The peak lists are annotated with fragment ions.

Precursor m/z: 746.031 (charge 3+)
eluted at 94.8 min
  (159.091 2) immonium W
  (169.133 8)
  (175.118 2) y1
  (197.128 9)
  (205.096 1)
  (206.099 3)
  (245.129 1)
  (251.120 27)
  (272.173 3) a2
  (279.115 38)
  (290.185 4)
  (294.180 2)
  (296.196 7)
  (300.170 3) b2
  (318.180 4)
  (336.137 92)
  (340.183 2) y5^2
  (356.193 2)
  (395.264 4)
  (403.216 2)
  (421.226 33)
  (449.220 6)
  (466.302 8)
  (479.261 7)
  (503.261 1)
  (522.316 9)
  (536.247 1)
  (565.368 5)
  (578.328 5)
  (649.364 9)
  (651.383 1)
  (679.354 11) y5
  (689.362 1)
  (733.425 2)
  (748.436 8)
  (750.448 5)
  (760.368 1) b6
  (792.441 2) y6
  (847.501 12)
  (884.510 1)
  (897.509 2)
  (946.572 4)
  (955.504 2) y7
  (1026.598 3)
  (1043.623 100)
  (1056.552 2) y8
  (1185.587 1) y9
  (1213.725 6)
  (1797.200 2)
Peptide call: IWSEPFYQETYLPYMIR, 90%
Molecular formula: C108H150N22O28S | Share of listed intensity explained: 7% | Taxon: Homo sapiens | Neutral mass: 2235.071 Da | Residues whose order the peaks leave open: I1-W2, S3-F6, Y7-Q8, P13-I16
Another precursor seems to contribute: MFGIPVVVAVNAFK, 2+, precursor 746.42. Ions: 279.115 -> b2; 294.180 -> y2; 336.137 -> b3; 449.220 -> b4; 479.261 -> y4; 578.328 -> y5; 649.364 -> y6; 748.436 -> y7; 847.501 -> y8; 946.572 -> y9; 1043.623 -> y10; 1213.725 -> y12

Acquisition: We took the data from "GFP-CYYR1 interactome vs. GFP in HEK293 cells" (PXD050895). The sample is from Homo sapiens. Conditions of this sample: strain: HEK293; material: cell lysate; extract: GFP-Trap affinity pull-down. Cleaved with trypsin. Fragmentation: HCD; instrument: Q Exactive HF-X.